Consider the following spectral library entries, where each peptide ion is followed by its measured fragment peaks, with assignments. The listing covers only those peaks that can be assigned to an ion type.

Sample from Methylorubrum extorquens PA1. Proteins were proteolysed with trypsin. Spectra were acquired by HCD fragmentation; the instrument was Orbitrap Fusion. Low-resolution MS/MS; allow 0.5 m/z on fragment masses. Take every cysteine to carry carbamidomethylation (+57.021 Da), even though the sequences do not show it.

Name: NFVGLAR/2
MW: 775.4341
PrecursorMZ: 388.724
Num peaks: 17
120.13 430 immonium F
157.11 34 y1-H2O
158.12 81 y1-NH3
175.14 406 y1
229.12 104 y2-NH3
234.09 689 a2
245.11 37 b2-NH3
246.13 84 y2
262.09 164 b2
343.13 67 b3-H2O
359.29 55 y3
361.14 78 b3
399.22 87 y4-NH3
416.31 999 y4
417.18 175 y4 isotope
515.30 768 y5
516.30 156 y5 isotope
Est. probability: 0.99

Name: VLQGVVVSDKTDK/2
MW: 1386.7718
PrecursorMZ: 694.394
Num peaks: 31
129.15 237 y1-H2O
147.11 74 y1
185.18 477 a2
213.30 359 b2
244.11 56 y2-H2O
262.15 88 y2
398.18 277 b4
469.37 95 a5
491.36 106 y4
497.41 164 b5
568.39 69 a6
579.36 792 y11-H2O++ or b6-NH3
588.42 634 y11++ or y5-H2O
596.40 206 b6
606.26 121 y5
645.17 398 y12++
676.54 74 y6-NH3
774.53 96 y7-H2O
792.46 670 y7
793.44 130 y7 isotope
873.57 67 y8-H2O
891.60 999 y8
892.52 244 y8 isotope
990.70 214 y9
1029.63 72 y10-H2O
1047.65 852 y10
1048.69 269 y10 isotope
1158.63 228 y11-NH3
1159.60 84 y11-NH3 isotope
1175.74 234 y11
1241.88 61 b12
Est. probability: 0.99

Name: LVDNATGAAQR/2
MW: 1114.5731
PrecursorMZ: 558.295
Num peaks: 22
175.13 94 y1
185.19 999 a2
213.09 391 b2
303.14 51 y2
328.16 125 b3
357.15 59 y3-NH3
374.22 101 y3
425.33 97 b4-NH3
445.50 91 y4
496.23 56 b5-NH3
502.29 473 y5
503.16 69 y5 isotope
549.56 336 parent-H2O++
603.42 631 y6
604.38 113 y6 isotope
674.46 251 y7
675.42 87 y7 isotope
788.57 109 y8
885.58 73 y9-H2O
886.48 122 y9-NH3
903.51 562 y9
904.54 229 y9 isotope
Est. probability: 0.99